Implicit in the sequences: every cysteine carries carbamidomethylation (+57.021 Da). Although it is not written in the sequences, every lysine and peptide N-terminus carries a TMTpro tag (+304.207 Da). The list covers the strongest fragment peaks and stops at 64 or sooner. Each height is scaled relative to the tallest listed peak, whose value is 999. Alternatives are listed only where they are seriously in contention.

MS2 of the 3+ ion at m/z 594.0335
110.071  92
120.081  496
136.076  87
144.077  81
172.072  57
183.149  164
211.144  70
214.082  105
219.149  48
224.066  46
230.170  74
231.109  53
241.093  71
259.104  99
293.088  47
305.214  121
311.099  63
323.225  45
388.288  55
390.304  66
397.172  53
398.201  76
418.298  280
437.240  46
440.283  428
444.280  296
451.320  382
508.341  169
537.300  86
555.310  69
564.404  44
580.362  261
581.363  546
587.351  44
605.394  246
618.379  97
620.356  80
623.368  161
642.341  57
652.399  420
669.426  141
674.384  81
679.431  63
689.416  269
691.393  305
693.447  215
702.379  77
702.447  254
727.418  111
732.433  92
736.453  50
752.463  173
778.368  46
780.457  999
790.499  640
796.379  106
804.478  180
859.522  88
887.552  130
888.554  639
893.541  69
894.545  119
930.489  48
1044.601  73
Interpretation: LYAQIPPIEK
Certainty: very strong
Elemental formula: C72[13C]14H140N14[15N]4O21
Calculated mass: 1779.0792 Da
Intensity explained: 46%
Backbone bonds with an ion: 9 of 9
Protein: Dynein axonemal light chain 1 (Dnal1, A0A096MJZ0)
Residues: 30-39
Species: Rattus norvegicus
Residues whose order the peaks leave open: none
Labelled peaks:
780.46 b4
790.50 y4
581.36 b2
652.40 b3
451.32 y1
444.28 y5^2+
418.30 b1
580.36 y2
693.45 y3
752.46 a4
183.15 int IP-CO
887.55 y5
305.21 intact tag
136.08 Imm-Y
211.14 int IP
893.54 b5
390.30 a1
437.24 int PPIE

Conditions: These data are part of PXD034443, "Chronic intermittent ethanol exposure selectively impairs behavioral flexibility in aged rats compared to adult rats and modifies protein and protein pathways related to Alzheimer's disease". Origin (species): Rattus norvegicus. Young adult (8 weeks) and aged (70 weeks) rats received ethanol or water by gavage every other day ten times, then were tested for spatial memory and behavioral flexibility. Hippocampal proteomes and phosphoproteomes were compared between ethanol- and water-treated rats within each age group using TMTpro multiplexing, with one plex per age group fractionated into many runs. Sample details: material: hippocampus; time: young adult (8 weeks old at start); tmt mix: ethanol gavage and water gavage rats; fraction: 13. Digestion of the proteins employed trypsin. The experiment used Q Exactive HF as its mass spectrometer.